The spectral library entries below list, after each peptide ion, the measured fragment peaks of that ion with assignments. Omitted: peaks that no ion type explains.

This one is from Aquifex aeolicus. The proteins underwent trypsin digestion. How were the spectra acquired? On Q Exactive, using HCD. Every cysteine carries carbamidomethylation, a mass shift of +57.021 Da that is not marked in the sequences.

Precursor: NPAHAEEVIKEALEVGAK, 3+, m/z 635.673
    184.108[16] (a2)
    185.165[12] (int(VI-CO))
    195.076[16] (b2-NH3)
    201.086[13] (int(AE))
    209.103[23] (int(AH))
    212.103[55] (b2)
    213.161[10] (int(VI))
    242.187[13] (int(IK))
    265.128[12] (b3-H2O)
    266.113[25] (b3-NH3)
    275.171[29] (y3)
    283.140[16] (b3)
    374.240[46] (y4)
    392.202[11] (a4)
    420.198[14] (b4)
    472.773[40] (y9 2+)
    503.283[16] (y5)
    541.629[21] (y15 3+)
    541.961[29] (y15 3+ 13C)
    597.659[44] (y17 3+)
    597.992[55] (y17 3+ 13C)
    609.808[11] (b11 2+)
    616.369[23] (y6)
    629.674[12] (p-H2O 3+)
    629.999[59] (p-NH3 3+)
    687.408[52] (y7)
    732.294[11] (b7-NH3)
    743.414[54] (y14 2+)
    749.316[31] (b7)
    798.426[12] (y8-H2O)
    811.940[100] (y15 2+)
    816.445[95] (y8)
    847.453[44] (y16 2+)
    848.388[71] (b8)
    944.546[65] (y9)
    961.475[38] (b9)
    1057.612[25] (y10)
Conf.: 99%